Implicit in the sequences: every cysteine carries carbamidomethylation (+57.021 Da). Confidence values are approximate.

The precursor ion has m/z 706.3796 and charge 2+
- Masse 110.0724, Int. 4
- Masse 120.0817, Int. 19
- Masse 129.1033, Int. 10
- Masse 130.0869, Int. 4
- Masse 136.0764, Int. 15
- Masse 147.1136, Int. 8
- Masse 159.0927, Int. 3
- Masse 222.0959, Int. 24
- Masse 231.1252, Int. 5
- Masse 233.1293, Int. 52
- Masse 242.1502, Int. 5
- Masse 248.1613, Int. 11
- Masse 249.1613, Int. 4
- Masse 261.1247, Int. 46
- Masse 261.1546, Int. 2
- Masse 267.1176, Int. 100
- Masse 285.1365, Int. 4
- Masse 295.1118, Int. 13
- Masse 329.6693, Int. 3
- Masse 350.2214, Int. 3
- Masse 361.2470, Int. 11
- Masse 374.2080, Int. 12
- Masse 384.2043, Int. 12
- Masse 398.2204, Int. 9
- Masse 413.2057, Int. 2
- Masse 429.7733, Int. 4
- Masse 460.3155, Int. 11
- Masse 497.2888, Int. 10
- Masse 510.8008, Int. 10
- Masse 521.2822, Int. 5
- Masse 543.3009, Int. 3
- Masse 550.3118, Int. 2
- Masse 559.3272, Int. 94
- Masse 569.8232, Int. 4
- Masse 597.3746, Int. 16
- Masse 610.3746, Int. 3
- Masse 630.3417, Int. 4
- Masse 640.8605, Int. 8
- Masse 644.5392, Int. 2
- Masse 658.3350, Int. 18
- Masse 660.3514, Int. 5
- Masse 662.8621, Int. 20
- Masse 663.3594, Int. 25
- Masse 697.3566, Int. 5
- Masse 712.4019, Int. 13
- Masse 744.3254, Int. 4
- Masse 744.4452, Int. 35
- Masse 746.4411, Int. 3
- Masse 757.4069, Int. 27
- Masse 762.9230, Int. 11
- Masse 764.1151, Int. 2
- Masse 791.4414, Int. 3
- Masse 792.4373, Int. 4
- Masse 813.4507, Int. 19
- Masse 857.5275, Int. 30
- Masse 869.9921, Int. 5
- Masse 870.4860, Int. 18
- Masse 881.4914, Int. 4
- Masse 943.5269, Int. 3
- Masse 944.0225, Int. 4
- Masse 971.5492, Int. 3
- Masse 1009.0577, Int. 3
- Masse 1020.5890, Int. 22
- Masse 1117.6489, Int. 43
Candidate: MYPYIFHVLTK (99%)
Mass error: +5.4 ppm | Backbone bonds with an ion: 10 of 10 | Species: Homo sapiens | Neutral mass: 1410.745 Da
What each peak is: 110.0724 imm. H, 120.0817 imm. F, 129.1033 y1-H2O+, 130.0869 y1-NH3+, 136.0764 imm. Y, 147.1136 y1+, 233.1293 YP-CO internal, 248.1613 y2+, 261.1247 YP internal, 267.1176 a2+, 285.1365 FH internal, 295.1118 b2+, 350.2214 HVL internal, 361.2470 y3+, 374.2080 PYI internal, 384.2043 FHV internal, 398.2204 IFH internal, 460.3155 y4+, 497.2888 IFHV internal, 510.8008 y8++, 521.2822 PYIF internal, 559.3272 y9++, 597.3746 y5+, 640.8605 y10++, 658.3350 PYIFH internal, 744.4452 y6+, 757.4069 PYIFHV internal, 857.5275 y7+, 1020.5890 y8+, 1117.6489 y9+

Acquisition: Organism of origin: Homo sapiens. Note that fragmentation was by HCD.